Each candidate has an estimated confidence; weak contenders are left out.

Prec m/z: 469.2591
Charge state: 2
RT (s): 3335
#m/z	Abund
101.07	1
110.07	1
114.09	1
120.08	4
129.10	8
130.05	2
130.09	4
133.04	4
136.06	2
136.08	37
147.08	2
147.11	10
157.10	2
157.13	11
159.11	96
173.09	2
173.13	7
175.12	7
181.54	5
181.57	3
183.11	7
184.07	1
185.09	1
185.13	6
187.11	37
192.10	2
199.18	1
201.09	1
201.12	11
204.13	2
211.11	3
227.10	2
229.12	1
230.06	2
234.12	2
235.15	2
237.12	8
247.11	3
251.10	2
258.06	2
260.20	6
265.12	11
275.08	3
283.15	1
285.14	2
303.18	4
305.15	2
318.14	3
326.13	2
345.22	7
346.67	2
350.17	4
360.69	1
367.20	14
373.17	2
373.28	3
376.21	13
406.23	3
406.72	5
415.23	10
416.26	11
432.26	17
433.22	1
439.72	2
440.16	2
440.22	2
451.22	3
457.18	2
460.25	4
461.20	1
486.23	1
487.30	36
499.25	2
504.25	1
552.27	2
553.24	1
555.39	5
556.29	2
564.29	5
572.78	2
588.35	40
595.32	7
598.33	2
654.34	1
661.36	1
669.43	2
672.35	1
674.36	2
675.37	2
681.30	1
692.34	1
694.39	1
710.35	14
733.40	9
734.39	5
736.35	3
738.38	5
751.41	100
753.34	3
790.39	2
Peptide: SVYTALQR (confidence 0.99)
Mods: none
Formula: C41H68N12O13
Calculated mass: 936.5029 Da
Precursor error: +0.8 ppm
Intensity explained: 65%
Backbone bonds with an ion: 6 of 7
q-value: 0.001
Organism: Mus musculus
Measured neutral mass: 936.504 Da
Cleavage: one end was not made by the enzyme
Order not fixed by the main ion series: S1-V2
Explained peaks: y6 (751.41) | a2 (159.11) | y5 (588.35) | imm(Y) (136.08) | b2 (187.11) | y4 (487.30) | y6-H2O²⁺ (367.20) | y6²⁺ (376.21) | internal AL-CO (157.13) | internal YT (265.12) | y3 (416.26) | y6-H2O (733.40) | internal YT-CO (237.12) | y1 (175.12) | internal AL (185.13) | precursor-H2O²⁺ (460.25) | y2 (303.18) | b3 (350.17) | b4 (451.22) | internal YT-H2O (247.11) | internal TA (173.09) | imm(Q) (101.07)

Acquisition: Organism of origin: Mus musculus. Sample details: strain: immortalized bone-marrow-derived macrophages (iBMDM); material: cells; genotype: wild type; treatment: Pam3CSK4 priming then transfected Kdo2-lipid A (double stimulation); time: 6 h priming then 24 h transfection. Digestion was done with trypsin. Setup: LTQ Orbitrap Elite, HCD.